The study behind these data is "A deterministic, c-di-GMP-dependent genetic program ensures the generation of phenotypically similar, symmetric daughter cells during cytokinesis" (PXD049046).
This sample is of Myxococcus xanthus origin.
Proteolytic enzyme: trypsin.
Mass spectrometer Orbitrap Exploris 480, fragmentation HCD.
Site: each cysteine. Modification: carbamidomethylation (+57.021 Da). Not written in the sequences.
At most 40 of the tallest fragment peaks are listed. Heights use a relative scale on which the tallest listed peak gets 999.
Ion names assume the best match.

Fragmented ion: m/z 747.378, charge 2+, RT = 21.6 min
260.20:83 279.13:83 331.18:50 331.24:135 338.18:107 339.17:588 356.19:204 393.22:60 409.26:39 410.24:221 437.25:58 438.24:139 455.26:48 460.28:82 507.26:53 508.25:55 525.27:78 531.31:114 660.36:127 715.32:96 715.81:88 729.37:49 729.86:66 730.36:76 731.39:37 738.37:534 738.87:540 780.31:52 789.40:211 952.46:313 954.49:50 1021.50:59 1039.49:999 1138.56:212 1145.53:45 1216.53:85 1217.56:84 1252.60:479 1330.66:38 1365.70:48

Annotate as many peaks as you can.
260.20 (y2), 331.24 (y3), 338.18 (b3-H2O), 339.17 (b3-NH3), 356.19 (b3), 437.25 (b4-H2O), 438.24 (b4-NH3), 455.26 (b4), 460.28 (y4), 525.27 (b5-NH3), 531.31 (y5), 660.36 (y6), 738.37 (parent-H2O^2), 738.87 (parent-NH3^2), 789.40 (y7), 952.46 (y8), 1021.50 (y9-H2O), 1039.49 (y9), 1138.56 (y10), 1216.53 (b11-H2O), 1217.56 (b11-NH3), 1252.60 (y11), 1365.70 (y12)

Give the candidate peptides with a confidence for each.
QLNVSYEEAEALK (confidence 0.99)

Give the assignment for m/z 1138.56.
The signal at m/z 1138.56 is annotated y10: the last 10 residues (VSYEEAEALK), charge 1+.